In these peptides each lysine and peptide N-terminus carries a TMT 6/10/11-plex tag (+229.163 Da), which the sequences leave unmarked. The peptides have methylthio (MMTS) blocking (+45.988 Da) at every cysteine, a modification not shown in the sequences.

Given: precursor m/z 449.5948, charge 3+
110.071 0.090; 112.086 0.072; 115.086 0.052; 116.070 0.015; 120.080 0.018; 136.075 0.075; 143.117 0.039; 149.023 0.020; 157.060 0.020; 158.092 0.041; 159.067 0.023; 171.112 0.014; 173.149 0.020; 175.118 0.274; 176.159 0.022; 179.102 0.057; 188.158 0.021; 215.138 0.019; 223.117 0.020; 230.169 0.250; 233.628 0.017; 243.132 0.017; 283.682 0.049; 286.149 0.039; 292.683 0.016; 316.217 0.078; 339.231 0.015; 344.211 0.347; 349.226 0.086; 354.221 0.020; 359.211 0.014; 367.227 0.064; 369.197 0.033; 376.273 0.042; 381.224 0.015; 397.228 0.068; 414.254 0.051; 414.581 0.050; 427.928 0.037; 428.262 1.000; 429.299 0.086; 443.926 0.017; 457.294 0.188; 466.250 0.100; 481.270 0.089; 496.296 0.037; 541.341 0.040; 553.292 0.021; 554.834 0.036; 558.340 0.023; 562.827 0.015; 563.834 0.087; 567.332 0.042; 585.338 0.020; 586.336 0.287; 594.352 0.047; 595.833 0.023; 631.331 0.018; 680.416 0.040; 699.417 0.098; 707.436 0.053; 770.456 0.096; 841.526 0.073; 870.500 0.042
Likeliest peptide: NIELAVM(+15.99)RR
P(correct): 99%
Precursor mass error: -5.7 ppm
Peaks accounted for: p-CH4SO+++ = 428.262, b1 = 344.211, b3 = 586.336, y1 = 175.118, cleaved tag = 230.169, b2 = 457.294, b4 = 699.417, b5 = 770.456, y6-CH4SO++ = 349.226, a2 = 429.299, a1 = 316.217, immonium R-NH3 = 112.086, y3-CH4SO = 414.254, y1-NH3 = 158.092, a3 = 558.340, y5-NH3 = 631.331, y6++ = 381.224

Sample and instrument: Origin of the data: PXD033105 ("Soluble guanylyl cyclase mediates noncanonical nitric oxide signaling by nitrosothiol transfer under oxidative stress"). The study covers Mus musculus and Rattus norvegicus. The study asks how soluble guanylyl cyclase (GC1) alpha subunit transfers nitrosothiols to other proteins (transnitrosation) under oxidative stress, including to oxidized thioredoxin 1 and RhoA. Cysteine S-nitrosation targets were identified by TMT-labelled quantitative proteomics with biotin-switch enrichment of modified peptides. Enzymatic digestion was performed using trypsin. The instrument in this experiment was Q Exactive HF.